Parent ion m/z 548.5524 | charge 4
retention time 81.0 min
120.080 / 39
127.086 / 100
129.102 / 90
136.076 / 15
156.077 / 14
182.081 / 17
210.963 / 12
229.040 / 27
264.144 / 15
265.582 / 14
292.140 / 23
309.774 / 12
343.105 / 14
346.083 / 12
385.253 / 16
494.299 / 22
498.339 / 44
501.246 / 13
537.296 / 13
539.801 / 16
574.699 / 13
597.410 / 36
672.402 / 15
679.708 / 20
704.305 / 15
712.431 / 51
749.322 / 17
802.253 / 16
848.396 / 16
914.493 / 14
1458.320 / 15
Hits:
1) (+57.02)-PHIDNDVKLDFKDVLLRP (50%)
2) PH(+57.02)IDNDVKLDFKDVLLRP (35%)
The fragments leave the site open.
From protein: GMP reductase 2 (GMPR2, Q9P2T1) | Residues: 2-19 | Neutral mass: 2190.180 Da
Fragment ions, taking the likeliest candidate:
Imm-F	120.080
a1	127.086
a2	264.144
b2	292.140
y3	385.253
y8^2	494.299
y4	498.339
y5	597.410
y11^2	672.402
y17^3	679.708
y6	712.431
b6	749.322
b7	848.396

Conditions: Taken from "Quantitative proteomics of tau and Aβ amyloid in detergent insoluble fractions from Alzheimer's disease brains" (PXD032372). Organism of origin: Homo sapiens. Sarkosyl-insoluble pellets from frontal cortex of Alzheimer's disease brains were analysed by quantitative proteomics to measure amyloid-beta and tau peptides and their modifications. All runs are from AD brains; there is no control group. The sample: material: frontal cortex; clinical group: Alzheimer's disease. The peptides result from digestion with Lys-N. MS/MS on Orbitrap Eclipse, fragmentation by HCD.